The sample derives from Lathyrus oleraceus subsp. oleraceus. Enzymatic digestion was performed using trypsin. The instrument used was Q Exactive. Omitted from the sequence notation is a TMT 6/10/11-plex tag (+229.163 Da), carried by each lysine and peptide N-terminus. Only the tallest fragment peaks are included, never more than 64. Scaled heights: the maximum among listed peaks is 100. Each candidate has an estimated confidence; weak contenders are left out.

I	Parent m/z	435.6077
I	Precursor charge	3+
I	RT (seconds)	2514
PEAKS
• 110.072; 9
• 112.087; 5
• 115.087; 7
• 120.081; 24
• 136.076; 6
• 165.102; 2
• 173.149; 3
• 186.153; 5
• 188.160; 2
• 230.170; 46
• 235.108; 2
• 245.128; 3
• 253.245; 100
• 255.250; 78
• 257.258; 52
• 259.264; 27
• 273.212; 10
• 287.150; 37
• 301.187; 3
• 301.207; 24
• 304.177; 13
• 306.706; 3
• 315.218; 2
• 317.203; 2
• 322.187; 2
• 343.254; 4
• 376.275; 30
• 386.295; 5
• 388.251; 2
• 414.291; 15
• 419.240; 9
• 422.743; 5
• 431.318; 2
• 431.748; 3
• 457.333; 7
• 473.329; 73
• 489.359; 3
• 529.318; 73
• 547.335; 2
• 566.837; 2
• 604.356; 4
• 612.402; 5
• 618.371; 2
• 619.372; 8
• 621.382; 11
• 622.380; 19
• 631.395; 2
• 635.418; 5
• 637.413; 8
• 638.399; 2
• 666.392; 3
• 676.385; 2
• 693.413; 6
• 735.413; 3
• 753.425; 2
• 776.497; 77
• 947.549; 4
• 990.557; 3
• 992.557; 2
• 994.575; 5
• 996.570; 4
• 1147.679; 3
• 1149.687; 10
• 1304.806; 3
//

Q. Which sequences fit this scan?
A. ALDFRPK
Probability correct: 0.99

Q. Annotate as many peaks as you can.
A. 376.275 [y1]; 473.329 [y2]; 315.218 [y3(2+)]; 776.497 [y4]; 301.207 [b1]; 414.291 [b2]; 529.318 [b3]; 676.385 [b4]; 612.402 [y3-NH3]; 306.706 [y3-NH3(2+)]; 273.212 [a1]; 386.295 [a2]; 1304.806 [prec]; 112.087 [immonium R-NH3]; 120.081 [immonium F]; 230.170 [whole tag]

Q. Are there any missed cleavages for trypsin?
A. No.

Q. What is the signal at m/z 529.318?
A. The ion b3 gives the peak at m/z 529.318; it corresponds to the first 3 residues (ALD), charge 1+.

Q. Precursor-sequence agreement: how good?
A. The error is -0.4 ppm relative to the theoretical m/z of 435.6079.